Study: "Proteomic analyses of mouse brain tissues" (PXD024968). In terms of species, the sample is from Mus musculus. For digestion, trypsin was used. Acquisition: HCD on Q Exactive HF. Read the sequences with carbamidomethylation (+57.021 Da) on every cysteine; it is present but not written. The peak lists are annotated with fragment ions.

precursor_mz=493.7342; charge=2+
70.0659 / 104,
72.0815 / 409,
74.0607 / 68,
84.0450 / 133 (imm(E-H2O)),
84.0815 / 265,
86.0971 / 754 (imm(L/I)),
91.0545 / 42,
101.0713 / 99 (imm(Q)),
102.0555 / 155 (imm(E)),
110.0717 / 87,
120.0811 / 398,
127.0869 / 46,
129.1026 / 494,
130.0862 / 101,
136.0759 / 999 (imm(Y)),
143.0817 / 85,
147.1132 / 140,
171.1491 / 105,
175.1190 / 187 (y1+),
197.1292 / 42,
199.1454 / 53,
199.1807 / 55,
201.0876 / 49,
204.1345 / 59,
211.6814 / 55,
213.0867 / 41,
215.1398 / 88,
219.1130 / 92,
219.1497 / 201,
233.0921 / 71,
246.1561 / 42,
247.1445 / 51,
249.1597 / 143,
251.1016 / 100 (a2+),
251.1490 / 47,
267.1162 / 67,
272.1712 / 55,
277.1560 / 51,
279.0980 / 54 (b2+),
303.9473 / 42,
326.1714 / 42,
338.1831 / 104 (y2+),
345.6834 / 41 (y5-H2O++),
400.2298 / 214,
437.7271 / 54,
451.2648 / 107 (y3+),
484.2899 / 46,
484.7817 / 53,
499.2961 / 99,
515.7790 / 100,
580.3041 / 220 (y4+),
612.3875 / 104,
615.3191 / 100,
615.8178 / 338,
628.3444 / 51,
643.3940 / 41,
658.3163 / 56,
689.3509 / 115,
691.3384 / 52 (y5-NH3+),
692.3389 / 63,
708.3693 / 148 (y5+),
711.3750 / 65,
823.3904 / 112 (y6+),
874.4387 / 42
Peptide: YDQELYR 99%
PTMs: none
Calculated mass: 985.4505 Da
Precursor error: +3.4 ppm
Bond coverage: 6 of 6
Protein match: Ryanodine receptor 1 (Ryr1, E9PZQ0)
Residues: 2692-2698
Protein's organism: Mus musculus
Precursor neutral mass: 985.454 Da